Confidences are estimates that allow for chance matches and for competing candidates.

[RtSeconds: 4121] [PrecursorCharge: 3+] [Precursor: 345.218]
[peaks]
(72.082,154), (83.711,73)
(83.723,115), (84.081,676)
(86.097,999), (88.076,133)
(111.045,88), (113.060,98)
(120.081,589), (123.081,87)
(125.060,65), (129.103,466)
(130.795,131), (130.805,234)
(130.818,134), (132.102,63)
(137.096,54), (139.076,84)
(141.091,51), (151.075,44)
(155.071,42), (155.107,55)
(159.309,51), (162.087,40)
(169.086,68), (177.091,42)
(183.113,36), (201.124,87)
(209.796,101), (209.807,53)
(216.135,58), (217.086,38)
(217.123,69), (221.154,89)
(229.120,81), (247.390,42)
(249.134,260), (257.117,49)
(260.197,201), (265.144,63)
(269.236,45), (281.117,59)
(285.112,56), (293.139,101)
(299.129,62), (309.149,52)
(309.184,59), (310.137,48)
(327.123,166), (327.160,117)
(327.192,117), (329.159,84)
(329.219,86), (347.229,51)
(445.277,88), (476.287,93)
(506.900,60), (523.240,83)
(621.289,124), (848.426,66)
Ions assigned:
132.10 y1
260.20 y2
445.28 y4
216.14 b2
329.22 b3
476.29 b4
84.08 imm. K-NH3
86.10 imm. L/I
120.08 imm. F
Putative IDs:
  KSLFLGQKL (99%)
PTMs: none | Chemical formula: C49H84N12O12 | From protein: Core histone macro-H2A.1 (MACROH2A1, O75367) | Position in protein: 189-197 | Taxon: Homo sapiens | Residues whose order the peaks leave open: K1-S2, G6-Q7

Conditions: Sample origin: Homo sapiens. The sample: material: leukemic blasts; clinical group: acute myeloid leukemia; extract: MHC class I peptides. A protease was not used on the sample before the peptides were measured. Acquisition instrument: Q Exactive HF.